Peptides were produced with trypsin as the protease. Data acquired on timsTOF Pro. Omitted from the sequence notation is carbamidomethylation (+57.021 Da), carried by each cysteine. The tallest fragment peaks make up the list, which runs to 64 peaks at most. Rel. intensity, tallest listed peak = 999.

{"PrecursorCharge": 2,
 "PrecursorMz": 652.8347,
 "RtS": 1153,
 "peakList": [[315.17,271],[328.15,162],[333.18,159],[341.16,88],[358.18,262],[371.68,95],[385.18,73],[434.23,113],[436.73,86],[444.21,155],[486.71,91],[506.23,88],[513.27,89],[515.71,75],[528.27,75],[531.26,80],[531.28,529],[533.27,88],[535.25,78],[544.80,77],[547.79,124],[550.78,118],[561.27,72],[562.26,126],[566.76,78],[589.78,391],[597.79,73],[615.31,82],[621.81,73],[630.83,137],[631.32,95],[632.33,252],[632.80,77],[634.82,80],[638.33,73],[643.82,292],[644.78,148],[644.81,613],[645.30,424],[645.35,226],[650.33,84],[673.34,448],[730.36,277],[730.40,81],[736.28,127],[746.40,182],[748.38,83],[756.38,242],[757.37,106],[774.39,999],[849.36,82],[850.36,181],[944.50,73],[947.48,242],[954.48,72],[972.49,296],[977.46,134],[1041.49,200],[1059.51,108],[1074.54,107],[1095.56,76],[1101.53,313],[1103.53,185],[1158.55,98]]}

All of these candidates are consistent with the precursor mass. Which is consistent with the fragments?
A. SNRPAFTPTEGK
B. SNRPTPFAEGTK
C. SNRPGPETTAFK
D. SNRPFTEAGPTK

A
Matched ions (b and y): 11 for A, 4 for B, 3 for C and 3 for D.

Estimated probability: 0.99
Explained peaks: 774.39 [b7], 531.28 [y5], 673.34 [b6], 1101.53 [b10], 972.49 [b9], 643.82 [p-H2O 2+], 315.17 [y3-H2O], 358.18 [b3], 632.33 [y6], 756.38 [b7-H2O], 947.48 [y9], 645.35 [a6], 746.40 [a7], 328.15 [int(PTE)], 333.18 [y3], 434.23 [y4], 757.37 [b7-NH3], 1158.55 [b11], 513.27 [y5-H2O], 341.16 [b3-NH3], 615.31 [y6-NH3], 944.50 [a9], 954.48 [b9-H2O]